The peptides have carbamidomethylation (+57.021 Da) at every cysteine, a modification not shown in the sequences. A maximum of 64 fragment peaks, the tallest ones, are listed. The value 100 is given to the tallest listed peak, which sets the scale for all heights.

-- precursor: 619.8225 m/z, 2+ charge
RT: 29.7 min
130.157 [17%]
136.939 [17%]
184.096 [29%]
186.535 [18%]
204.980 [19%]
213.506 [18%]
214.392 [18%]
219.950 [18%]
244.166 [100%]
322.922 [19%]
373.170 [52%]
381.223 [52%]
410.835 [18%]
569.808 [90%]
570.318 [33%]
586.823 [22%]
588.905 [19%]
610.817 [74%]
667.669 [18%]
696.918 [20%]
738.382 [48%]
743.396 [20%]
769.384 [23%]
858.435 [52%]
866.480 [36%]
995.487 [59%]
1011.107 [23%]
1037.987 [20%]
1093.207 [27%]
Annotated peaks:
244.166: y2
373.170: b3
381.223: y3
610.817: prec-18^2
738.382: y6
743.396: b6
858.435: b7
866.480: y7
995.487: b8
What it could be:
  SGK[Succinyl]KLEDHPK (confidence 0.99)
PTMs: succinylation on K3
Elemental formula: C53H87N15O19
Theoretical neutral mass: 1237.6303 Da
Error: +0.1 ppm
Intensity explained: 50%
From protein: Elongation factor 1-alpha (TEF1, P02994)
Protein positions: 381-390
Residues the ladder does not order: S1-K3, L5-E6, P9-K10

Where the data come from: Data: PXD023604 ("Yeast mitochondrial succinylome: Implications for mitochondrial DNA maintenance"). Sampled organism(s): Saccharomyces cerevisiae. Experimental condition: material: mitochondria (mitoplasts); genotype: wild type; extract: anti-succinyllysine enrichment. The proteins were cleaved with trypsin. Instrument: LTQ Orbitrap Elite (fragmentation by HCD).